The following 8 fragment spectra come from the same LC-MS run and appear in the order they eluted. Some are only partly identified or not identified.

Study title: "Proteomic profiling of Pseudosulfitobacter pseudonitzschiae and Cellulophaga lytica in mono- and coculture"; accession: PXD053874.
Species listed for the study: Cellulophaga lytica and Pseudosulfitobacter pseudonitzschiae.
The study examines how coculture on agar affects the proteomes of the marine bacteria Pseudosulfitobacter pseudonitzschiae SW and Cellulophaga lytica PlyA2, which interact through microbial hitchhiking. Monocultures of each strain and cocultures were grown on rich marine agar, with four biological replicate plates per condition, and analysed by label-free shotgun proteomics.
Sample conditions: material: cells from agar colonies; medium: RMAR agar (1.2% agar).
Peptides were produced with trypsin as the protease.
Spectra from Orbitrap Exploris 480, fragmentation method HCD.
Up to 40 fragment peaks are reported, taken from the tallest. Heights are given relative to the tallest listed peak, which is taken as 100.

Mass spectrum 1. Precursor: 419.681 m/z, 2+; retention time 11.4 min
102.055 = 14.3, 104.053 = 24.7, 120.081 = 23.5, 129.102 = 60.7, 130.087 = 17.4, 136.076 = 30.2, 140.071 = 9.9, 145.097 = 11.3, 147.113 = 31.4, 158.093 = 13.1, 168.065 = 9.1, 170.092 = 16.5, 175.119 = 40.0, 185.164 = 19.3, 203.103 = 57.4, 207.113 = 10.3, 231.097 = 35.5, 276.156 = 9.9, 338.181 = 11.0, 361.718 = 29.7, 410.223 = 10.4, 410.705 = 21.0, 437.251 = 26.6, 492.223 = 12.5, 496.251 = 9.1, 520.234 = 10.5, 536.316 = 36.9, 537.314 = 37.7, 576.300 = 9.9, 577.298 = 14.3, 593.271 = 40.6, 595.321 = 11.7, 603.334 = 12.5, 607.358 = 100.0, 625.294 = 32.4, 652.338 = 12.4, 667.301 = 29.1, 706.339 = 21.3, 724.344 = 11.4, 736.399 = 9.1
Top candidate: NMTMEGR (75%)
Annotated peaks: 102.06 -> imm(E); 104.05 -> imm(M); 158.09 -> y1-NH3+; 175.12 -> y1+; 492.22 -> y4+; 593.27 -> y5+

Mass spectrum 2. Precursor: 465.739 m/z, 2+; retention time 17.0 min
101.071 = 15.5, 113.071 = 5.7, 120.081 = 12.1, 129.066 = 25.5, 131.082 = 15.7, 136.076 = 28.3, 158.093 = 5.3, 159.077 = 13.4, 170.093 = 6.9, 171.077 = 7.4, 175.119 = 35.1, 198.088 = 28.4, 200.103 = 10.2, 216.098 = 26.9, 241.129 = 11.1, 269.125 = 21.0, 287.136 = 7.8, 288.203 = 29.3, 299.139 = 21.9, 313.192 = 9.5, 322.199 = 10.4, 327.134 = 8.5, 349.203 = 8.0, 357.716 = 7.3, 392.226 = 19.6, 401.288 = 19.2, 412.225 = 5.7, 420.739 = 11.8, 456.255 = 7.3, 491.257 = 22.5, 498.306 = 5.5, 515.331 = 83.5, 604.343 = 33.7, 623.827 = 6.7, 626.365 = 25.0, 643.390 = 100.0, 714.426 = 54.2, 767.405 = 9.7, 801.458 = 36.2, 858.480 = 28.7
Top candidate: YYISASAR (80%)
Annotated peaks: 136.08 -> imm(Y); 158.09 -> y1-NH3+; 175.12 -> y1+; 299.14 -> a2+; 327.13 -> b2+; 412.23 -> a3+; 491.26 -> y5+; 604.34 -> y6+; 767.41 -> y7+
Likely co-fragmented peptide: AGSAQNLLR, charge 2, m/z 465.26; its peaks: 129.07 -> b2+; 216.10 -> b3+; 287.14 -> b4+; 288.20 -> y2+; 401.29 -> y3+; 515.33 -> y4+; 643.39 -> y5+; 714.43 -> y6+; 801.46 -> y7+; 858.48 -> y8+

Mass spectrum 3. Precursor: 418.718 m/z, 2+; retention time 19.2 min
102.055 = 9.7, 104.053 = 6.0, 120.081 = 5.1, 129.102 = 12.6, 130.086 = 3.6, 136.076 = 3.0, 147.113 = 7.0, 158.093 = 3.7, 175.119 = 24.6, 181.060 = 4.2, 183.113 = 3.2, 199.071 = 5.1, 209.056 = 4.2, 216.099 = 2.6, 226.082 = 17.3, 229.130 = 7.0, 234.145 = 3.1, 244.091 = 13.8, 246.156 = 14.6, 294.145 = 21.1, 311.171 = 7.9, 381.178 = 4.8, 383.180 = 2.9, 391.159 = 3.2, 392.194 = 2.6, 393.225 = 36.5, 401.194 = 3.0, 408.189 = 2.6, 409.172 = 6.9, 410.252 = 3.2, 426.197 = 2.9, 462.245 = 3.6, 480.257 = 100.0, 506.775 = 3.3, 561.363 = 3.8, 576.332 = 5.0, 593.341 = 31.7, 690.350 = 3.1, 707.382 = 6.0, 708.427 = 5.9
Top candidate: ENISFAR (99%)
Annotated peaks: 102.06 -> a1+; 120.08 -> imm(F); 158.09 -> y1-NH3+; 175.12 -> y1+; 216.10 -> a2+; 226.08 -> b2-H2O+; 229.13 -> y2-NH3+; 244.09 -> b2+; 246.16 -> y2+; 393.23 -> y3+; 426.20 -> b4-H2O+; 462.25 -> y4-H2O+; 480.26 -> y4+; 593.34 -> y5+; 690.35 -> y6-NH3+; 707.38 -> y6+

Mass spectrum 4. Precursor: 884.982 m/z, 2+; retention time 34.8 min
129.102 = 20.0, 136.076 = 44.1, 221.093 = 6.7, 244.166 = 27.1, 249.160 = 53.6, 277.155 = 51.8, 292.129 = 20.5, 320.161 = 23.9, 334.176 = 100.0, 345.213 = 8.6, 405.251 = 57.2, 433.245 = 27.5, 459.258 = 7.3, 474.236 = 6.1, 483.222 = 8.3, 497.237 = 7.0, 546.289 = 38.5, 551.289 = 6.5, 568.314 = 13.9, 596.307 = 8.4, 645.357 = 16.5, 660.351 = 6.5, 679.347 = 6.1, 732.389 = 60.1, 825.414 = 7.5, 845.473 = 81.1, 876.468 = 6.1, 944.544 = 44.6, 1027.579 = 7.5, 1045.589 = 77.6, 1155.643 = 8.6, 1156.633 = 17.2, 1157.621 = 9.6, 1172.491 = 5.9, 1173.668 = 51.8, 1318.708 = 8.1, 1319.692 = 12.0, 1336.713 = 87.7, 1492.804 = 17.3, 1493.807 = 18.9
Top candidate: no confident match

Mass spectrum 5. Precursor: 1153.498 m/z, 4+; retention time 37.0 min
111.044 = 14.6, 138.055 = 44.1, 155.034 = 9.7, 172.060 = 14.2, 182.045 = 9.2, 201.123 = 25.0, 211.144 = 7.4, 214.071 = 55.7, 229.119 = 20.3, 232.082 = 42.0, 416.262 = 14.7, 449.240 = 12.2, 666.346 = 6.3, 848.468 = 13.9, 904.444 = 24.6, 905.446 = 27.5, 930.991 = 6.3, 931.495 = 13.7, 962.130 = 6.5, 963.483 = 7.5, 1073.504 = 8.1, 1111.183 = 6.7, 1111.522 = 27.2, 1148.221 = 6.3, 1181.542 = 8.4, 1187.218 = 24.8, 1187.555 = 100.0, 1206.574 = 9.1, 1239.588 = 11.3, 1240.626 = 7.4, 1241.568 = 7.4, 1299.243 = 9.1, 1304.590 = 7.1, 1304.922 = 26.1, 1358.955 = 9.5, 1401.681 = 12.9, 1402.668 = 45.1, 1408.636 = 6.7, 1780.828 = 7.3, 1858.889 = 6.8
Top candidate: none found

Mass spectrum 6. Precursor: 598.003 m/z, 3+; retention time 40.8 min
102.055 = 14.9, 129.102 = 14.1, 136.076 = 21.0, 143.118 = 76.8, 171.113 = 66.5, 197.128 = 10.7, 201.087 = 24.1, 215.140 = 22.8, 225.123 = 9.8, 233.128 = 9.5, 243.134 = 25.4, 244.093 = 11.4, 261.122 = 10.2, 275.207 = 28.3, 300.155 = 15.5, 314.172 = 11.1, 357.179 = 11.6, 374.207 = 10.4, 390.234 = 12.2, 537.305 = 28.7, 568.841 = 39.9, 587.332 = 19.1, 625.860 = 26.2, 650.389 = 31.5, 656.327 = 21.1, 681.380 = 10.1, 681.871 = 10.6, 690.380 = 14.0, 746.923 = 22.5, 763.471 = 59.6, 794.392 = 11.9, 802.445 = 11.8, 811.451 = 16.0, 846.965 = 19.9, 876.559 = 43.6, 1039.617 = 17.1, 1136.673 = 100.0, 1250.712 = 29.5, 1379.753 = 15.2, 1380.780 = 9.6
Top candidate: none found

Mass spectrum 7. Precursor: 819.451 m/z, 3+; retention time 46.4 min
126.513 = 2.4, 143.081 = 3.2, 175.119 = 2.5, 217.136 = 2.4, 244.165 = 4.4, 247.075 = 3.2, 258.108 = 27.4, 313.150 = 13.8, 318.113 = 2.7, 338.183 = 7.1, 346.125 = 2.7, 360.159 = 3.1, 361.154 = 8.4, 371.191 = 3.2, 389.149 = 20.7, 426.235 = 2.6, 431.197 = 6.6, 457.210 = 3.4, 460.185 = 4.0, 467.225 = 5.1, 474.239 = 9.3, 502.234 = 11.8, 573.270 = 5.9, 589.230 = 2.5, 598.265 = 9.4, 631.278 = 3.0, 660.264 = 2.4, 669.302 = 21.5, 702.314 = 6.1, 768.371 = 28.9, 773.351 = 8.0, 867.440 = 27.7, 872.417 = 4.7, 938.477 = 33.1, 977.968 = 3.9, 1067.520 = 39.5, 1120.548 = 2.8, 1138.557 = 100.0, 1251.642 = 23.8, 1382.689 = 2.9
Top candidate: no peptide assigned
Several fragments fit a peptide of similar m/z: AADMIAEAVVAMEYR, charge 2, m/z 820.40; its peaks: 143.08 -> b2+; 175.12 -> y1+; 258.11 -> b3+; 338.18 -> y2+; 389.15 -> b4+; 467.23 -> y3+; 502.23 -> b5+; 573.27 -> b6+; 598.27 -> y4+; 669.30 -> y5+; 702.31 -> b7+; 768.37 -> y6+; 773.35 -> b8+; 867.44 -> y7+; 872.42 -> b9+; 938.48 -> y8+; 1067.52 -> y9+; 1138.56 -> y10+; 1251.64 -> y11+; 1382.69 -> y12+

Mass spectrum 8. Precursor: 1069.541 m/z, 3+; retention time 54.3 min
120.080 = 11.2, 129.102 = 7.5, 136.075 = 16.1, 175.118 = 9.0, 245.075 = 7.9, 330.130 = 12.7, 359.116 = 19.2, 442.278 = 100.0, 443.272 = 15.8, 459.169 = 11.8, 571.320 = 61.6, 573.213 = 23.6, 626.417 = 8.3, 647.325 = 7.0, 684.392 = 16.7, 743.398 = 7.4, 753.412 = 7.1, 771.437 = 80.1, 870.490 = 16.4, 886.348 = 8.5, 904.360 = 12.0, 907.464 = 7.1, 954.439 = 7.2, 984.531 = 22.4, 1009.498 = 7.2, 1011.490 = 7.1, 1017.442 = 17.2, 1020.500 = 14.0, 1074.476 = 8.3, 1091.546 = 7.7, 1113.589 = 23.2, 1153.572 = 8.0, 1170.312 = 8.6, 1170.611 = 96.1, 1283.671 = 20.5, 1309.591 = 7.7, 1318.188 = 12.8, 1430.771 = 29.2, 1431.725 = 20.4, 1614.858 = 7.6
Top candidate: no confident match